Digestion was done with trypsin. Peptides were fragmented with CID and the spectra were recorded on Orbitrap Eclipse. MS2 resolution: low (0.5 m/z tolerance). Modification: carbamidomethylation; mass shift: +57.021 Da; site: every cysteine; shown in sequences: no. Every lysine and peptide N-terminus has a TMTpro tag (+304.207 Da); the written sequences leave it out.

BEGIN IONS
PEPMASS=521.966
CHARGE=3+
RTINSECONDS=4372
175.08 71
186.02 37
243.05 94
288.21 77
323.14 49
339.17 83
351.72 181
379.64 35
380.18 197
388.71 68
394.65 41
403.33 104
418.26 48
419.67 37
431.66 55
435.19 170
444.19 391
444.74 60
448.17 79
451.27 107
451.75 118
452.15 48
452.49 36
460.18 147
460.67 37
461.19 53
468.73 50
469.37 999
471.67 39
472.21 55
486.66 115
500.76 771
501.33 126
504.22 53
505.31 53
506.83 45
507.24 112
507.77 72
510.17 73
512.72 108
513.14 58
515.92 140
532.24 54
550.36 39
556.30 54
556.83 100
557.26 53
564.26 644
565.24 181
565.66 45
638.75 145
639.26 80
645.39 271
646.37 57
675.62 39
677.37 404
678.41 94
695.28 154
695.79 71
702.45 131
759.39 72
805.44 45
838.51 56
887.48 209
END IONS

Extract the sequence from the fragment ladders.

Precursor m/z 521.966 at 3+ works out to 1562.876 Da neutral mass.

The y-ion series, read from the C-terminus, with a start of 19.018 (water plus a proton):
y1 175.08: +156.06 = R
y2 288.21: +113.13 = L/I
y3 435.19: +146.98 = maybe F, or M(+15.99)
y4 564.26: +129.07 = E
y5 677.37: +113.11 = L/I
y6 805.44: +128.07 = Q
Taking the last y ion from MH+ leaves 758.44 = residues not identified by this step

Take a proton (1.007) as the start and read the b series from the N-terminus:
b1 418.26: +417.25 = L/I with the terminal +304.21
b? 532.24: +113.98 = maybe N, or G + G
b? 645.39: +113.15 = L/I
b? 702.45: +57.06 = G
b? 759.39: +56.94 = G
b? 887.48: +128.09 = Q

Reading, N- to C-terminus: L(113.98 Da)LGGQLE(146.98 Da)LR (unresolved stretches are given as masses). L = Leu or Ile.

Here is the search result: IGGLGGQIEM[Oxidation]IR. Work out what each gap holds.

Gap 113.98 -> GG (114.043)
Gap 146.98 -> M[Oxidation] (147.035)
Its calculated mass is 1562.878 Da, and the precursor gives 1562.876.

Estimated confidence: 99%
Peak labels: y1 = 175.08; y2 = 288.21; y5^2 = 339.17; b5^2 = 351.72; b6^2 = 380.18; y6^2 = 403.33; b1 = 418.26; y7^2 = 431.66; y3 = 435.19; b7^2 = 444.19; y8-H2O^2 = 451.27; y8^2 = 460.18; b8^2 = 500.76; p-H2O^3 = 515.92; b3 = 532.24; y4 = 564.26; y4 iso1 = 565.24; b10^2 = 638.75; b4 = 645.39; b4 iso1 = 646.37; y5 = 677.37; y5 iso1 = 678.41; b11^2 = 695.28; b5 = 702.45; b6 = 759.39; y6 = 805.44; b7 = 887.48